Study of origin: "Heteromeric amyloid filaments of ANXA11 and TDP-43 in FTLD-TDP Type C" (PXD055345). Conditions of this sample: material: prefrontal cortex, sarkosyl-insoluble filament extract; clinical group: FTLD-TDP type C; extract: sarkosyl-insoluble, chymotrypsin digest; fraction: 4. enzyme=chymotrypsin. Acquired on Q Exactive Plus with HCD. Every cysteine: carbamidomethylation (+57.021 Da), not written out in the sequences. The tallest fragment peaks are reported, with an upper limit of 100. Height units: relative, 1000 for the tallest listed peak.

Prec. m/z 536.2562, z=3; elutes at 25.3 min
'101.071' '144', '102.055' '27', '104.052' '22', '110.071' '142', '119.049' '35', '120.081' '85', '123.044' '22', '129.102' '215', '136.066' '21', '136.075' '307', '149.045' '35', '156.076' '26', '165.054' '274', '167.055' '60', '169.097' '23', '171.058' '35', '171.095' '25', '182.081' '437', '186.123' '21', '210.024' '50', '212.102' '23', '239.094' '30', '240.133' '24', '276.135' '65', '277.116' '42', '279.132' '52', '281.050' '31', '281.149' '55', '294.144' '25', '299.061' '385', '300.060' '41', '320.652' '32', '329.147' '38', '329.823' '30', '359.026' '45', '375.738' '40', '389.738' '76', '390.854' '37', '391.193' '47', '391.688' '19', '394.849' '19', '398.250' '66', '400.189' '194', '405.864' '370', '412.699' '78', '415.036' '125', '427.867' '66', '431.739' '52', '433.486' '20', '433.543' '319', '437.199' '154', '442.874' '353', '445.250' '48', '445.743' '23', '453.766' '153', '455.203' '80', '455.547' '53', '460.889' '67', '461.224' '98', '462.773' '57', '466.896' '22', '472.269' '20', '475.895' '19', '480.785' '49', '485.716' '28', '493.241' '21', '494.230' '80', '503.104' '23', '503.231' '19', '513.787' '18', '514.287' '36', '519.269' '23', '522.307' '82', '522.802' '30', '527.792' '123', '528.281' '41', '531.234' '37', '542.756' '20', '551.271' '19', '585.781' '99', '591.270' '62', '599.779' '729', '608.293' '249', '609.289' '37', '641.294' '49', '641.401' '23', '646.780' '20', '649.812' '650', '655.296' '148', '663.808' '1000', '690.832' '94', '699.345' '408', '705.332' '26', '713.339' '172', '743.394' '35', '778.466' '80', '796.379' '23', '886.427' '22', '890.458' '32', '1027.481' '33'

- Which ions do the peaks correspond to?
  y1 (182.081); y2 (281.149); b3 (400.189); b4 (531.234); b6²⁺ (412.699); b7²⁺ (494.230); b8²⁺ (542.756); b9²⁺ (599.779); b10²⁺ (663.808); b11²⁺ (713.339); y3-H2O (391.193); b7-NH3²⁺ (485.716); b9-NH3²⁺ (591.270); b10-NH3²⁺ (655.296); immonium Q (101.071); immonium E (102.055); immonium M (104.052); immonium H (110.071); immonium Y (136.075)

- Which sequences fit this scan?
  RENMHRYPNQVY, confident

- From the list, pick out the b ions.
  b3, b4, b6, b7, b8, b9, b10 and b11.